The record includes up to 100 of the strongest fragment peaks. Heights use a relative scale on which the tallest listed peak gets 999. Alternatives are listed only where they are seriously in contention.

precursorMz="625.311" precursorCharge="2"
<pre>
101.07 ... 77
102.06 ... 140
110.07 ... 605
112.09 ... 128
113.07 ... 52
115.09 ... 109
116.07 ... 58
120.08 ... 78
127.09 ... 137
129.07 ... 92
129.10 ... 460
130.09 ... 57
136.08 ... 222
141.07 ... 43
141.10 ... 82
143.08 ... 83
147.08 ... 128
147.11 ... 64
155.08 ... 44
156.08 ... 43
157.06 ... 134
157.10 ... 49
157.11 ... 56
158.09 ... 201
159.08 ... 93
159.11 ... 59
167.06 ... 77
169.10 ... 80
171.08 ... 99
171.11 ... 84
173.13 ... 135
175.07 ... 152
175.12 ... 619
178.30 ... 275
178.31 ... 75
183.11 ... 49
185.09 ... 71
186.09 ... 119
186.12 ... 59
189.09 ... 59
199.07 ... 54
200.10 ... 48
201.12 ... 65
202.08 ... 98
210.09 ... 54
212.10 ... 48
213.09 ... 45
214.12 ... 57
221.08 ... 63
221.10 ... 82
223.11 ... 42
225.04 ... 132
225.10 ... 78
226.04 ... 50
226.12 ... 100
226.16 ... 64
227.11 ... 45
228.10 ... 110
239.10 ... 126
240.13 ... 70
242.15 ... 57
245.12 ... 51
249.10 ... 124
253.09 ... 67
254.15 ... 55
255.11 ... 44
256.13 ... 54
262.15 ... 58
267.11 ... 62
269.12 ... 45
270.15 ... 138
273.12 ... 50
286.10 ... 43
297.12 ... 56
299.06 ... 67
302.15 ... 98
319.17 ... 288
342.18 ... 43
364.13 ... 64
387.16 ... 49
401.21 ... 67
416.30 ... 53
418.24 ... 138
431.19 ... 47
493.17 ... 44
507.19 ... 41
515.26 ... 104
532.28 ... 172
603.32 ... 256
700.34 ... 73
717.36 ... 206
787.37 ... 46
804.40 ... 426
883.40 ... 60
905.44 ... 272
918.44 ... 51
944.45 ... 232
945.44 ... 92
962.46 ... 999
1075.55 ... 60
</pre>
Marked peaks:
962.46	y10
175.12	y1
129.10	int VG-CO
804.40	y8
319.17	y3
905.44	y9
603.32	y6
944.45	y10-H2O
717.36	y7
158.09	y1-NH3
532.28	y5
175.07	b2
270.15	b3-H2O
418.24	y4
173.13	int SI-CO
157.06	b2-H2O
112.09	R-NH3 immonium
147.08	a2
186.09	int NA
515.26	y5-NH3
171.08	int TS-H2O
202.08	int SN
302.15	y3-NH3
159.08	int GT
945.44	y10-NH3
171.11	int IG
401.21	y4-NH3
201.12	int SI
1075.55	y11
189.09	int TS
186.12	int NV-CO
262.15	y2
214.12	int NV
157.11	y1-H2O
245.12	y2-NH3
273.12	int SNA
157.10	int VG
387.16	int SNAN
183.11	int SI-H2O
787.37	y8-NH3
255.11	int SNA-H2O
342.18	int ANVG
141.07	int GT-H2O
Best candidate: SSIGTSNANVGSR
How sure: 99%
Formula: C48H84N18O21 | Explained intensity: 58% | Organism: Scylla paramamosain | Precursor neutral mass: 1248.607 Da

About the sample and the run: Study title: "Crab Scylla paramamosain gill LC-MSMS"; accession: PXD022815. The sample comes from Scylla paramamosain. Label-free proteomics of mud crab gills to study responses to low (5 ppt) and high (33 ppt) salinity compared with 25 ppt control, after 6 hours and 10 days of exposure. Three individuals per group were sampled. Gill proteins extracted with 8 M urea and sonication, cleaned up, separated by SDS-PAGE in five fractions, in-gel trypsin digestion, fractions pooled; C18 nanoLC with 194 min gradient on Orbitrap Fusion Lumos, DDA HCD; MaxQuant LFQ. Proteins were digested with trypsin. Precursors were fragmented using HCD; instrument: Orbitrap Fusion Lumos.